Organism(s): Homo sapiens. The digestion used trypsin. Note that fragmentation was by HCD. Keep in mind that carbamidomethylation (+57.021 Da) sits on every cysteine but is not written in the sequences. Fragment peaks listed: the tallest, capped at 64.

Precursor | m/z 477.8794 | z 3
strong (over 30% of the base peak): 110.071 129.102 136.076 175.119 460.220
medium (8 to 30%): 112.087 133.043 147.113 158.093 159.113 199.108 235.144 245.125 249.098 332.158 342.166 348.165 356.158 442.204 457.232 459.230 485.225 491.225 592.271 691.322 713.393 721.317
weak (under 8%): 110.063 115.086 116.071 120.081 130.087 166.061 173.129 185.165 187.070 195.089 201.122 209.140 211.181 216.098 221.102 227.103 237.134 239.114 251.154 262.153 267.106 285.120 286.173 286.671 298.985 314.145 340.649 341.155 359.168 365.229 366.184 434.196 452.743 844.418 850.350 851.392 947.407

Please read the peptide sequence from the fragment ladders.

Precursor neutral mass is 1430.616 Da (m/z 477.8794, charge state 3+).

y ladder, read from the C-terminal end, beginning with water plus a proton (19.018):
y1 175.119: +156.101 = R
y ion 434.196: +259.077 = a gap, not read here
y ion 491.225: +57.029 = G
y ion 592.271: +101.046 = T
y ion 721.317: +129.046 = E
y ion 850.350: +129.033 = E
y ion 947.407: +97.057 = P
Gap between the last y ion and the whole peptide (MH+): 484.22 = a gap, not read here

b series (read from the N-terminus; start 1.007, a proton):
b2 249.098: +248.091 = a gap that fits M(+15.99) + T (order open)
b3 348.165: +99.067 = V
b4 485.225: +137.060 = H

From these steps alone: <248.091>VHPEETG<259.077>R.

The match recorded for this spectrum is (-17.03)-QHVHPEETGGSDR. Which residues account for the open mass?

248.091 = (-17.03)-QH (calculated 248.091)
259.077 = GSD (calculated 259.080)
Total: 1430.617 Da calculated, 1430.616 Da from the precursor.

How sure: 0.99
Marked peaks: 175.119: y1 | 434.196: y4 | 491.225: y5 | 592.271: y6 | 721.317: y7 | 850.350: y8 | 947.407: y9 | 249.098: b2 | 348.165: b3 | 485.225: b4 | 356.158: b6 2+ | 158.093: y1-NH3 | 359.168: y3-H2O | 221.102: a2 | 457.232: a4 | 216.098: TGG internal | 110.071: imm. H | 112.087: imm. R-NH3